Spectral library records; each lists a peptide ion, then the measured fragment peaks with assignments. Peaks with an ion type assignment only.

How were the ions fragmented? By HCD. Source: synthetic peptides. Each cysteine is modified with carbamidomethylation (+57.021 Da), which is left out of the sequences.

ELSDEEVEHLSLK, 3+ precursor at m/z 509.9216
203.066   31 int(SD)
215.138   87 a2
225.123   106 b2-18
243.133   36 b2
245.076   11 int(DE)
312.154   57 b3-18
332.108   14 int(SDE)
363.710   14 y6(2+)
413.243   66 y7(2+)
427.182   35 b4-18
429.213   323 y11(3+)
461.148   10 int(SDEE)
466.908   22 y12(3+)
468.759   43 y8-18(2+)
477.765   119 y8(2+)
503.918   81 precursor-18(3+)
533.281   91 y9-18(2+)
542.286   216 y9(2+)
556.222   14 b5-18
590.795   33 y10-18(2+)
597.374   15 y5
599.799   311 y10(2+)
634.310   122 y11-18(2+)
643.315   999 y11(2+)
699.856   22 y12(2+)
726.413   21 y6
825.483   16 y7
ID confidence: near certain